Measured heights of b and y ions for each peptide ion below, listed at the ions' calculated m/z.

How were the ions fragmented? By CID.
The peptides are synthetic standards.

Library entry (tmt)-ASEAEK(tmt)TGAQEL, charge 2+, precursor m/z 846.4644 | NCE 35
301.207	2	b_1
388.239	3	b_2
389.203	3	y_3
460.240	1	y_4
488.287	3	y_7 2+
517.282	19	b_3
537.813	12	b_6 2+
552.809	4	y_8 2+
588.319	22	b_4
616.848	21	b_8 2+
618.309	11	y_6
652.367	24	b_9 2+
652.848	11	y_10 2+
696.364	2	y_11 2+
716.396	82	b_10 2+
717.362	28	b_5
780.917	100	b_11 2+
975.567	23	y_7
1074.620	11	b_6
1104.610	8	y_8
1175.667	12	b_7
1232.689	4	b_8
1303.726	6	b_9
1304.690	5	y_10
1391.722	4	y_11

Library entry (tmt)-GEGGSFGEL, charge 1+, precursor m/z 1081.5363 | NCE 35
416.234	14	b_2
473.256	6	b_3
530.277	10	b_4
617.309	24	b_5
764.378	29	b_6
821.399	28	b_7
950.442	100	b_8

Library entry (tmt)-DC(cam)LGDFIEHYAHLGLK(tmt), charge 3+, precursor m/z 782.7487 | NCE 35
273.694	4	y_3 2+
345.197	7	b_1
376.276	33	y_1
398.766	5	y_5 2+
434.284	2	y_6 2+
489.360	16	y_2
505.228	3	b_2
515.816	2	y_7 2+
546.381	98	y_3
584.345	25	y_8 2+
618.312	8	b_3
648.867	5	y_9 2+
658.811	43	b_9 2+
659.465	100	y_4
675.333	7	b_4
705.409	4	y_10 2+
740.342	79	b_10 2+
775.861	9	b_11 2+
790.360	27	b_5
796.524	41	y_5
836.456	6	y_12 2+
844.390	60	b_12 2+
864.967	1	y_13 2+
867.561	34	y_6
900.932	41	b_13 2+
921.509	6	y_14 2+
929.443	20	b_14 2+
937.429	10	b_6
985.985	16	b_15 2+
1001.525	7	y_15 2+
1030.625	12	y_7
1050.513	19	b_7
1167.684	2	y_8
1179.555	21	b_8
1296.726	1	y_9
1316.614	3	b_9
1409.810	3	y_10
1479.678	1	b_10
1550.715	2	b_11

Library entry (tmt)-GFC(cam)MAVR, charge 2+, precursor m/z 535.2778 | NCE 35
175.119	41	y_1
238.636	1	y_4 2+
274.187	3	y_2
287.192	7	b_1
345.224	5	y_3
434.260	10	b_2
476.265	7	y_4
594.291	31	b_3
636.296	13	y_5
725.331	100	b_4
783.364	11	y_6
796.368	99	b_5
895.437	91	b_6

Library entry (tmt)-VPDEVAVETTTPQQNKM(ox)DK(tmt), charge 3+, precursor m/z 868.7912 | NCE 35
329.239	27	b_1
376.276	36	y_1
541.318	27	b_3
617.327	73	y_8 2+
638.338	9	y_3
670.361	36	b_4
718.374	45	y_10 2+
766.433	45	y_4
768.898	45	y_11 2+
769.429	45	b_5
833.419	100	y_12 2+
840.466	91	b_6
880.476	9	y_5
918.472	18	y_14 2+
939.535	36	b_7
968.006	18	y_15 2+
1008.535	18	y_6
1032.528	27	y_16 2+
1068.578	27	b_8
1138.568	45	y_18 2+
1169.625	45	b_9
1233.646	64	y_8
1371.720	18	b_11
1435.741	9	y_10

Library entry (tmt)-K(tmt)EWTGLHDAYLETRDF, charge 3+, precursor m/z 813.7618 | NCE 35
358.739	7	b_2 2+
437.214	3	y_3
451.779	5	b_3 2+
502.302	7	b_4 2+
530.813	17	b_5 2+
538.262	28	y_4
565.262	1	y_9 2+
587.428	28	b_1
633.791	12	y_10 2+
655.885	17	b_7 2+
667.305	11	y_5
690.333	2	y_11 2+
713.398	100	b_8 2+
716.471	12	b_2
718.844	2	y_12 2+
748.917	30	b_9 2+
769.368	6	y_13 2+
780.389	11	y_6
830.448	18	b_10 2+
862.407	3	y_14 2+
886.990	13	b_11 2+
902.550	3	b_3
943.452	25	y_7
951.512	33	b_12 2+
1002.036	2	b_13 2+
1003.598	3	b_4
1014.489	40	y_8
1060.619	6	b_5
1129.516	20	y_9
1173.703	12	b_6
1266.575	8	y_10
1379.659	1	y_11
1436.680	4	y_12
1537.728	1	y_13
1723.807	2	y_14

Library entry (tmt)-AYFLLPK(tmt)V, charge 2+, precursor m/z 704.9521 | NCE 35
301.207	14	b_1
343.244	2	y_4 2+
464.271	20	b_2
473.320	3	y_6 2+
475.344	3	y_2
554.852	1	y_7 2+
572.397	100	y_3
611.339	33	b_3
646.413	31	b_7 2+
685.481	32	y_4
724.423	51	b_4
798.565	19	y_5
837.507	75	b_5
945.633	21	y_6
1108.697	20	y_7

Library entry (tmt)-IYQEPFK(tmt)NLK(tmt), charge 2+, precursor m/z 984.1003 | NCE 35
343.254	16	b_1
376.276	16	y_1
489.360	8	y_2
506.318	17	b_2
602.895	27	y_6 2+
603.403	31	y_3
634.376	32	b_3
667.416	7	y_7 2+
682.903	6	b_7 2+
731.445	7	y_8 2+
739.924	21	b_8 2+
763.419	80	b_4
796.466	19	b_9 2+
812.977	49	y_9 2+
860.472	5	b_5
960.661	16	y_4
1007.540	5	b_6
1107.729	4	y_5
1204.782	100	y_6
1333.824	18	y_7
1364.798	11	b_7
1461.883	12	y_8
1478.841	9	b_8
1591.925	12	b_9
1624.946	27	y_9

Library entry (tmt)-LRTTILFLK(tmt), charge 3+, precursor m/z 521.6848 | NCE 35
188.642	2	y_1 2+
245.184	2	y_2 2+
250.181	4	b_2 2+
300.705	5	b_3 2+
318.718	3	y_3 2+
343.254	6	b_1
351.229	16	b_4 2+
375.260	9	y_4 2+
376.276	97	y_1
407.771	24	b_5 2+
431.802	8	y_5 2+
464.313	83	b_6 2+
482.326	9	y_6 2+
489.360	100	y_2
499.355	39	b_2
537.847	54	b_7 2+
594.389	37	b_8 2+
600.403	3	b_3
610.900	2	y_8 2+
636.428	65	y_3
701.451	9	b_4
749.512	24	y_4
814.535	13	b_5
862.596	4	y_5
927.619	13	b_6
963.644	3	y_6
1064.692	1	y_7
1074.687	5	b_7
1187.771	3	b_8

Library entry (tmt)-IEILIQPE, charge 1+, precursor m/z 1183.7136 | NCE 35
472.297	7	b_2
585.381	12	b_3
698.465	27	b_4
811.549	39	b_5
939.608	100	b_6

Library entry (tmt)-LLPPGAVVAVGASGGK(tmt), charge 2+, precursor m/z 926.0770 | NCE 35
343.254	23	b_1
376.276	2	y_1
433.297	1	y_2
456.338	48	b_2
490.319	3	y_3
553.391	2	b_3
577.351	6	y_4
648.388	3	y_5
649.885	2	y_13 2+
698.411	79	y_14 2+
705.409	19	y_6
707.465	1	b_5
754.954	3	y_15 2+
778.502	4	b_6
804.478	8	y_7
875.515	12	y_8
877.571	5	b_7
974.583	9	y_9
976.639	5	b_8
1047.676	5	b_9
1073.652	6	y_10
1144.689	2	y_11
1146.745	7	b_10
1201.710	6	y_12
1203.766	2	b_11
1274.803	2	b_12
1298.763	12	y_13
1361.835	2	b_13
1395.816	100	y_14
1475.878	1	b_15
1508.900	10	y_15

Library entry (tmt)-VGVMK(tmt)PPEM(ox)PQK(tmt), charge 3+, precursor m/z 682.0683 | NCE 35
329.239	60	b_1
487.317	100	b_5 2+
504.334	20	y_2
536.289	40	y_7 2+
601.387	60	y_3
616.369	40	b_4
648.891	100	b_8 2+
722.409	20	b_9 2+
748.422	20	y_4
780.438	20	y_9 2+
858.483	40	y_11 2+

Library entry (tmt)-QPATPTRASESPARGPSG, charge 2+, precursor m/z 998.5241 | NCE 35
317.146	2	y_4
358.229	40	b_1
429.209	2	y_9 2+
526.319	9	b_3
544.284	8	y_6
570.322	5	b_9 2+
586.294	3	y_12 2+
627.366	25	b_4
634.843	8	b_10 2+
636.818	5	y_13 2+
641.337	17	y_7
685.345	9	y_14 2+
726.886	11	b_12 2+
728.369	100	y_8
735.868	5	y_15 2+
762.404	5	b_13 2+
771.387	5	y_16 2+
819.913	71	y_17 2+
825.467	9	b_6
840.455	66	b_14 2+
857.411	2	y_9
868.966	20	b_15 2+
917.492	18	b_16 2+
944.443	31	y_10
961.008	14	b_17 2+
981.568	74	b_7
1015.480	18	y_11
1139.637	3	b_9
1268.680	78	b_10
1355.712	6	b_11
1369.682	5	y_14
1523.802	8	b_13
1541.767	6	y_16
1638.819	6	y_17